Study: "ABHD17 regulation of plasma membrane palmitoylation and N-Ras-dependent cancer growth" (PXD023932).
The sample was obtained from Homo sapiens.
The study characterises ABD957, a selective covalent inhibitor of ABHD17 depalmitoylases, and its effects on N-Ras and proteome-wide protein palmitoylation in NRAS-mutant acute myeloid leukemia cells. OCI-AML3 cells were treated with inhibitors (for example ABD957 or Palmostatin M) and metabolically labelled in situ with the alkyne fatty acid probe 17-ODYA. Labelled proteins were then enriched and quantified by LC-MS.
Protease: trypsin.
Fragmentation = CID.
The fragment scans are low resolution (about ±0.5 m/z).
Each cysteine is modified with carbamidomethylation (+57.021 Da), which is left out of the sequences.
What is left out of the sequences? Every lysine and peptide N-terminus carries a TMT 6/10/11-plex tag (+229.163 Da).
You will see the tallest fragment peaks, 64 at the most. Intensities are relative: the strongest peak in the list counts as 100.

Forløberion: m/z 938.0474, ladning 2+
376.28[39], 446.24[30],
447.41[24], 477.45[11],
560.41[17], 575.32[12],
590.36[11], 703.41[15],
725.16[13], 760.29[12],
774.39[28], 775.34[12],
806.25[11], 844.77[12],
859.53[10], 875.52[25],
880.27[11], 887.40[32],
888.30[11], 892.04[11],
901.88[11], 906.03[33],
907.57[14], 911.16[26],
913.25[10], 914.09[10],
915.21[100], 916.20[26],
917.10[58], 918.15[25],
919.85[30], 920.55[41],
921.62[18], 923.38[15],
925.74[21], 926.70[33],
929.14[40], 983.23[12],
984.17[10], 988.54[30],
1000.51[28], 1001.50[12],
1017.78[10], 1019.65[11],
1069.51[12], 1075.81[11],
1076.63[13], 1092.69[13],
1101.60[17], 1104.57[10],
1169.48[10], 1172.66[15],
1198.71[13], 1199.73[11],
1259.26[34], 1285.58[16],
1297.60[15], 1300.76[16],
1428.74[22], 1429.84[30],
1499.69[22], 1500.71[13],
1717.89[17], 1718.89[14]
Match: TDEQALLS(+27.99)SILAK
Est. probability: 70%
Not ruled out: TDEQALLSS(+27.99)ILAK - 20%
Same sequence; the site is what is uncertain.
Source protein: Ragulator complex protein LAMTOR1 (LAMTOR1, Q6IAA8); Protein positions: 48-60; Taxon: Homo sapiens
Annotated peaks under the best match: 376.28 (y1), 560.41 (y3), 875.52 (y6), 988.54 (y7), 1101.60 (y8), 1172.66 (y9), 1300.76 (y10), 1429.84 (y11), 446.24 (b2), 575.32 (b3), 703.41 (b4), 774.39 (b5), 887.40 (b6), 1000.51 (b7), 1428.74 (b11), 1499.69 (b12), 1297.60 (b10-H2O), 929.14 (prec-H2O++), 775.34 (b5 iso1), 888.30 (b6 iso1), 1001.50 (b7 iso1), 1500.71 (b12 iso1)